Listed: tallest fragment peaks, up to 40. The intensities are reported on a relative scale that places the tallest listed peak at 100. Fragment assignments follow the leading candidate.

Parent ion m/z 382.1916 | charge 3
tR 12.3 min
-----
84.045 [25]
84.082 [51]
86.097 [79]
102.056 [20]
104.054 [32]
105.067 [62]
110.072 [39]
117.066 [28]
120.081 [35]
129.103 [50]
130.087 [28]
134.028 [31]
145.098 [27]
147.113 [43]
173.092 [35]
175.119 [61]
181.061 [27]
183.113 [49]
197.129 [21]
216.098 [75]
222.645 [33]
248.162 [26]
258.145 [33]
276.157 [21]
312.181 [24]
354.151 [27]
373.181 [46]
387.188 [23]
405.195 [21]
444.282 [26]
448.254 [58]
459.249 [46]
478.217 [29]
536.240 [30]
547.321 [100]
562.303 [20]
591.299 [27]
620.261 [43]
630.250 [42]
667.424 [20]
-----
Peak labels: {"Imm-K-17": 84.082, "y1-18": 129.103, "y1": 147.113, "b6": 630.250, "y4(2+)": 222.645, "y1-17": 130.087, "y2": 248.162, "y4": 444.282, "Imm-E-18": 84.045, "Imm-E": 102.056}
Possible identities: {"GREDGDAPVTK": 0.90}
Modified residues: none
Formula: C46H77N15O19
Calculated mass: 1143.5520 Da
Explained intensity: 23%
Cleavages seen: 4 of 10
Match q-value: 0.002
Order not shown by the fragments: G1-D6, P8-V9

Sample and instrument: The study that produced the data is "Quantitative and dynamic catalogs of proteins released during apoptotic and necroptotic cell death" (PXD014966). organism=Homo sapiens. The sample: time: 7 h; method: label-free. The digestion used trypsin. Fragmentation | HCD.